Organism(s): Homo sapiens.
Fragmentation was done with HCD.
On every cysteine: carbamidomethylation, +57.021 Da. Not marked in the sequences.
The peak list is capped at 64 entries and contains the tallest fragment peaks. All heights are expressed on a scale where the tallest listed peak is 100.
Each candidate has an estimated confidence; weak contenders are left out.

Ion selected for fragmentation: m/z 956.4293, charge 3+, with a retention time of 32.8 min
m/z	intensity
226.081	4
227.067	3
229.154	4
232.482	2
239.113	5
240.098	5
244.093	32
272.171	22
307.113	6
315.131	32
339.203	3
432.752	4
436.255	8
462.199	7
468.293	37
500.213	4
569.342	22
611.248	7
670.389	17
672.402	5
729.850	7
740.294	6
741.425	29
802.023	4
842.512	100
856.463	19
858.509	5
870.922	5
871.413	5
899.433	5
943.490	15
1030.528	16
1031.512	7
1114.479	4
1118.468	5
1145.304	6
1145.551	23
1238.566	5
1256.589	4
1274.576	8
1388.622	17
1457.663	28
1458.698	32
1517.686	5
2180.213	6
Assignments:
272.171,y2
468.293,y4
569.342,y5
670.389,y6
741.425,y7
856.463,y8
943.490,y9
1030.528,y10
1145.551,y11
1274.576,y12
1388.622,y13
1517.686,y14
1256.589,y12-18
315.131,DQA internal
462.199,DQAF internal
Ranking: {"LETKDQAFCKQENEDSSDATTPVPR isolated at M+1": "toss-up", "LETKDQ(deam)AFCKQENEDSSDATTPVPR": "long shot", "LETKDQAFCKQ(deam)ENEDSSDATTPVPR": "long shot"}
Protein: Nuclear factor related to kappa-B-binding protein (NFRKB, Q6P4R8)
Observed mass: 2866.266 Da (M+1 peak)